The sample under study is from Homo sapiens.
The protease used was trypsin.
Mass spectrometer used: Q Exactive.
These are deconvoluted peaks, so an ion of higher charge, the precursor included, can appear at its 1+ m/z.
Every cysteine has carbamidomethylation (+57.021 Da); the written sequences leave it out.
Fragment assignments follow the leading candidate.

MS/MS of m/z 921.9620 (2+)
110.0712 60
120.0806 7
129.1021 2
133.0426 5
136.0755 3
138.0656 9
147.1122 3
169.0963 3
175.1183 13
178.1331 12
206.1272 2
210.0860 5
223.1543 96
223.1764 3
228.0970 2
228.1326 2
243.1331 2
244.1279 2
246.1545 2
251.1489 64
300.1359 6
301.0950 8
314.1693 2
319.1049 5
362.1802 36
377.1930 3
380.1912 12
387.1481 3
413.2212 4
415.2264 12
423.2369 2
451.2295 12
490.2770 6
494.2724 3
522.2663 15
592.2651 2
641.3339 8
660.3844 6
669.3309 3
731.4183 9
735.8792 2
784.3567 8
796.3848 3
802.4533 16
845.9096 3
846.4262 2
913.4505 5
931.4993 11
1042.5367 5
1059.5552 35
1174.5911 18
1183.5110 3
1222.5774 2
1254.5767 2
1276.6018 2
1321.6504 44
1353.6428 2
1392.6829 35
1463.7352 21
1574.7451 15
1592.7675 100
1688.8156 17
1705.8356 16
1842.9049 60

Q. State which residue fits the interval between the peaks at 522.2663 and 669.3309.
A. For a gap of 147.0646, the match is phenylalanine (F), with residue mass 147.0684.

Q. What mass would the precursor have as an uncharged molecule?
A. The m/z less the proton mass (1.00728), all multiplied by 2, is 1841.909 Da.

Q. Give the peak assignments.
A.
* 175.1183 = y1
* 246.1545 = y2
* 377.1930 = y3
* 490.2770 = y4
* 660.3844 = y6
* 731.4183 = y7
* 802.4533 = y8
* 931.4993 = y9
* 1059.5552 = y10
* 1174.5911 = y11
* 1321.6504 = y12
* 1392.6829 = y13
* 1463.7352 = y14
* 1592.7675 = y15
* 1705.8356 = y16
* 251.1489 = b2
* 380.1912 = b3
* 451.2295 = b4
* 522.2663 = b5
* 669.3309 = b6
* 784.3567 = b7
* 592.2651 = b11++
* 1254.5767 = b12
* 1353.6428 = b13
* 1042.5367 = y10-NH3
* 1574.7451 = y15-H2O
* 1688.8156 = y16-NH3
* 362.1802 = b3-H2O
* 223.1543 = a2
* 494.2724 = a5
* 641.3339 = a6
* 913.4505 = parent-NH3++
* 1842.9049 = parent
* 243.1331 = internal IE
* 314.1693 = internal IEA
* 110.0712 = Imm-H
* 120.0806 = Imm-F

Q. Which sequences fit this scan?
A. HIEAAFDQEAAAVLMAR 99%

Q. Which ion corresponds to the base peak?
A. The signal at m/z 1592.7675 corresponds to y15, namely the last 15 residues (EAAFDQEAAAVLMAR), charge 1+.

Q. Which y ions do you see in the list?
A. y1, y2, y3, y4, y6, y7, y8, y9, y10, y11, y12, y13, y14, y15 and y16.

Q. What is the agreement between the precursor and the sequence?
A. m/z (calc) = 921.9620; error = 0.0 ppm.

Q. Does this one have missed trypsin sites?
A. None present.